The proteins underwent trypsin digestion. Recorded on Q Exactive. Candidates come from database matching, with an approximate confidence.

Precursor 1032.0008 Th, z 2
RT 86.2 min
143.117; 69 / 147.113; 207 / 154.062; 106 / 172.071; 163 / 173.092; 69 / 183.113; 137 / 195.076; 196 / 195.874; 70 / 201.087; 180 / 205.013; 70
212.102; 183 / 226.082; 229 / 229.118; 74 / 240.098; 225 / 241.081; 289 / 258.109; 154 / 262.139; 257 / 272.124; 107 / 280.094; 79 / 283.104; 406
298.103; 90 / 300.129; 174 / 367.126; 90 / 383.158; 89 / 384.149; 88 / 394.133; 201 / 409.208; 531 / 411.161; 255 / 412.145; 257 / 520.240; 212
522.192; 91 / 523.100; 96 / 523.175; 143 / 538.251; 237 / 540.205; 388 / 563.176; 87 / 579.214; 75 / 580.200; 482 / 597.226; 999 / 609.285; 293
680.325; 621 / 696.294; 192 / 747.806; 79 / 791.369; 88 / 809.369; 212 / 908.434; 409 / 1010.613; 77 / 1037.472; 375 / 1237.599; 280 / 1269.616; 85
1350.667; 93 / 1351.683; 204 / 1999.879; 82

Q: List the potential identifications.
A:
- QEGNQGVLTVEVEAAEFDK (prob. 0.99)

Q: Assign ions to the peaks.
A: b6-NH3 = 597.226, y6 = 680.325, y3 = 409.208, y8 = 908.434, b5-NH3 = 540.205, y9 = 1037.472, y5 = 609.285, b2-NH3 = 241.081, y11 = 1237.599, y2 = 262.139, b4-NH3 = 412.145, b4-H2O = 411.161, y4 = 538.251, b2-H2O = 240.098, y4-H2O = 520.240, y7 = 809.369, y1 = 147.113, b7-NH3 = 696.294, int(EA) = 201.087, int(GNQ) = 300.129, int(GN) = 172.071, b2 = 258.109, int(EAA) = 272.124, y12 = 1350.667, b3-NH3 = 298.103, y7-H2O = 791.369, int(VE) = 229.118, int(EA-CO) = 173.092

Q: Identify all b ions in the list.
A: b2.

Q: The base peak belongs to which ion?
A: The peak at m/z 597.226 comes from b6-NH3, that is, the first 6 residues (QEGNQG), charge 1+ after loss of ammonia.

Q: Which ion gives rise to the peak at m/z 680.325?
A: m/z 680.325: y6, the last 6 residues (AAEFDK), charge 1+.